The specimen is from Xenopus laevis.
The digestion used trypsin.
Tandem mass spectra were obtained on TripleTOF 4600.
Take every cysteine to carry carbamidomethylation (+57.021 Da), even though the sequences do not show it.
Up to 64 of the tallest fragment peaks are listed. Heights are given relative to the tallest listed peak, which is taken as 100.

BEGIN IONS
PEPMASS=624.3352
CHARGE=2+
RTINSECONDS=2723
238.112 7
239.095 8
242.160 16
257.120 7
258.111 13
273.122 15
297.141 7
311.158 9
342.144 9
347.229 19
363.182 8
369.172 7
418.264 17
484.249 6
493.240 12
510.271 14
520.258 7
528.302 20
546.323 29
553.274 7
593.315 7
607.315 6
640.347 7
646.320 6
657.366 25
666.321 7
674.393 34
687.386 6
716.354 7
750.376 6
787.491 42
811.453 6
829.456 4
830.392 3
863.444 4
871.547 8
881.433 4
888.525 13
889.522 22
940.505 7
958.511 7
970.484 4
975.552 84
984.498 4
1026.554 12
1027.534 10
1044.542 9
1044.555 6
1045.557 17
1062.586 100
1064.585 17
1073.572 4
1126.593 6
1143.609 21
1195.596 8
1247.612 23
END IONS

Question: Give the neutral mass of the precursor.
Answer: Mass (neutral) 1246.656 Da, computed as (m/z − 1.00728) × 2.

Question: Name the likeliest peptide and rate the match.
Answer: NASSTLQQASLK
Reliability: 99%

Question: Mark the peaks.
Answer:
- 273.122: b3
- 342.144: b4-H2O
- 347.229: y3
- 418.264: y4
- 546.323: y5
- 657.366: y6-NH3
- 674.393: y6
- 830.392: b8
- 888.525: y8
- 958.511: y9-NH3
- 975.552: y9
- 1044.555: y10-H2O
- 1045.557: y10-NH3
- 1062.586: y10